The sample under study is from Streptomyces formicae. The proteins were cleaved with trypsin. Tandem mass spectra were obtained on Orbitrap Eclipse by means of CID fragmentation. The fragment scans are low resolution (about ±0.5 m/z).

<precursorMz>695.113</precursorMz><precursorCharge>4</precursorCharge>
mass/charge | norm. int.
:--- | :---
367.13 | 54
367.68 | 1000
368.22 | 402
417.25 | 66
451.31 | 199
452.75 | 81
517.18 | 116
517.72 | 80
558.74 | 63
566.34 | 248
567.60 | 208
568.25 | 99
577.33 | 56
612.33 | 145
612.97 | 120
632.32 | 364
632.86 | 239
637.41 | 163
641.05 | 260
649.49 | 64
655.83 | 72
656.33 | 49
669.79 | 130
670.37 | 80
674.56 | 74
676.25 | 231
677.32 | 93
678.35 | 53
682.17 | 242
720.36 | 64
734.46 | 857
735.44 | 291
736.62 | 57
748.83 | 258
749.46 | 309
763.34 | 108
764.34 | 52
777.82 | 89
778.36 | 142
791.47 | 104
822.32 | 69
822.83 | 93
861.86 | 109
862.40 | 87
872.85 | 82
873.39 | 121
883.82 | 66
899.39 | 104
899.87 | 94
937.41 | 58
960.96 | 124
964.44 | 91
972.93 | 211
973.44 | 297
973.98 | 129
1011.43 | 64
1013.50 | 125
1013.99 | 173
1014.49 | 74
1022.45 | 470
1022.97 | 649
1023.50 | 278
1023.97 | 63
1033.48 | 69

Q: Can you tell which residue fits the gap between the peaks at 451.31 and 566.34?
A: The difference is 115.03, which corresponds to aspartate (D), residue mass 115.03.

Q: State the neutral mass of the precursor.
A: Using (m/z − 1.00728) × 4, the mass is 2776.423 Da.

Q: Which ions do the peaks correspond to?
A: 451.31 y1, 566.34 y2, 637.41 y3, 734.46 y4, 367.68 y4²⁺, 417.25 y5²⁺, 655.83 y9²⁺, 720.36 y10²⁺, 748.83 y11²⁺, 822.83 y12²⁺, 873.39 y13²⁺, 937.41 y14²⁺, 791.47 b5, 1033.48 b7, 669.79 b10²⁺, 777.82 b12²⁺, 899.39 b14²⁺, 972.93 b15²⁺, 1022.97 b16²⁺, 735.44 y4 iso1

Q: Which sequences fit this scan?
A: [TMTpro]-GDISNLETFGESWGFVPADK[TMTpro]
Reliability: 99%

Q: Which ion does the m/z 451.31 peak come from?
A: Peak m/z 451.31 -> y1: the last residue (K), charge 1+.

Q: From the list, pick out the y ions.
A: y1, y2, y3, y4, y5, y9, y10, y11, y12, y13 and y14.

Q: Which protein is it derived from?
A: Alpha-amylase (KY5_2222, A0A291Q620), residues 290 to 309.

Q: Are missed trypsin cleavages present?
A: The peptide contains none.